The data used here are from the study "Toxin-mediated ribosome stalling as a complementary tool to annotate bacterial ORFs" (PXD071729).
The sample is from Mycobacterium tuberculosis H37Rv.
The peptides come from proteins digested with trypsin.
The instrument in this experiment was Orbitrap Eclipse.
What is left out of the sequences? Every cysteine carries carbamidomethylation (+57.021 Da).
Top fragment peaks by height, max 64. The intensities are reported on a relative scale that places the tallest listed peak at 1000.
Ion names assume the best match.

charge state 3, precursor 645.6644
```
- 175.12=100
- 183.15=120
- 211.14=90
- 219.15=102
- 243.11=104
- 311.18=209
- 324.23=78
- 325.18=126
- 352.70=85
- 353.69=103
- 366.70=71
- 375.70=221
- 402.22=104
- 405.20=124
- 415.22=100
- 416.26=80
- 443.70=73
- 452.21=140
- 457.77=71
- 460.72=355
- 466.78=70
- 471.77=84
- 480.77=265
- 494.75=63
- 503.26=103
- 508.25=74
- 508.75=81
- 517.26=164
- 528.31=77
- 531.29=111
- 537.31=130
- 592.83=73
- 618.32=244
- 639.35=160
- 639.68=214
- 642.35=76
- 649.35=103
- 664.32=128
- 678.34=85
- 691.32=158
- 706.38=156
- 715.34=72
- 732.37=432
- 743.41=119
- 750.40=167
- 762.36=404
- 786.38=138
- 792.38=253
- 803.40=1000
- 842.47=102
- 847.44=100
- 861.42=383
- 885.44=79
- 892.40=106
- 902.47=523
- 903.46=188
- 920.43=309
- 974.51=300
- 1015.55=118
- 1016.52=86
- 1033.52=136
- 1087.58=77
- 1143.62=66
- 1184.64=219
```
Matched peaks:
m/z 803.40: y(7)
m/z 902.47: y(8)
m/z 732.37: y(6)
m/z 460.72: b(8) 2+
m/z 920.43: b(8)
m/z 618.32: y(5)
m/z 517.26: b(9) 2+
m/z 452.21: b(8)-NH3 2+
m/z 786.38: y(7)-NH3
m/z 1033.52: b(9)
m/z 1015.55: y(9)
m/z 531.29: y(4)
m/z 243.11: b(2)
m/z 175.12: y(1)
m/z 508.75: b(9)-NH3 2+
m/z 885.44: y(8)-NH3
m/z 508.25: b(9)-H2O 2+
m/z 715.34: y(6)-NH3
m/z 1143.62: y(10)
Ranked matches:
1. NQANHVQQLVANSENLR (confidence 0.99)
Matched intensity: 41%
Bond coverage: 9 of 16
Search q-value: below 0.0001
Protein match: Cyclopropane mycolic acid synthase 1 (cmaA1, P9WPB7)
Species: Mycobacterium tuberculosis
Neutral mass: 1933.971 Da